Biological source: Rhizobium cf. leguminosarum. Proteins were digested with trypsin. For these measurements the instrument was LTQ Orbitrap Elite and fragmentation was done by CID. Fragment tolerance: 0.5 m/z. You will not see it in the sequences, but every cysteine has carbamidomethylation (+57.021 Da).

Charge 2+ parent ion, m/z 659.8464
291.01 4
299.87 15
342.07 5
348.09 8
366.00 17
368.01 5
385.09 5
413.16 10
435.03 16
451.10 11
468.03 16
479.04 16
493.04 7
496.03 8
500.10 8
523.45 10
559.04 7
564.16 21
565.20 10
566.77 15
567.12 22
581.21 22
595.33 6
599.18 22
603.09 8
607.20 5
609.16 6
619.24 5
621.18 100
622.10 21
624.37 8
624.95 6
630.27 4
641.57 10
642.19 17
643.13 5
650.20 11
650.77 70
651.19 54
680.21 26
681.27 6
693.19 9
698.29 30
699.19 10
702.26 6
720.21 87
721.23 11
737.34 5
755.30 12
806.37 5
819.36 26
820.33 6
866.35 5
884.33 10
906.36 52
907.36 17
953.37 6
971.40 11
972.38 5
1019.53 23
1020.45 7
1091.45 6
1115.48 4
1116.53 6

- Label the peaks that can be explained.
  y3 291.01, y4 348.09, y5 435.03, y6 564.16, y7 621.18, y8 720.21, y9 819.36, y10 906.36, y11 1019.53, y12^2+ 566.77, b4 413.16, b5 500.10, b6 599.18, b7 698.29, b8 755.30, b9 884.33, b10 971.40, y7-18 603.09, y8-18 702.26, b6-18 581.21, b7-18 680.21, b8-18 737.34, b9-18 866.35, b10-18 953.37, a4 385.09, precursor-18^2+ 650.77, y6 isotope 565.20, y7 isotope 622.10, b7-18 isotope 681.27, b7 isotope 699.19, y8 isotope 721.23, y9 isotope 820.33, y10 isotope 907.36, b10 isotope 972.38, y11 isotope 1020.45

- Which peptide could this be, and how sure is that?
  {"GEILSVVGESGSGK": "99%"}

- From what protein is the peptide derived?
  ABC transporter ATP-binding protein (ELI03_02125, A0A4Q8XVJ7, Rhizobium leguminosarum), residues 33 to 46 (shared; other genes: 16).

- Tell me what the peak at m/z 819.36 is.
  The ion at m/z 819.36 is y9, corresponding to the last 9 residues (VVGESGSGK), charge 1+.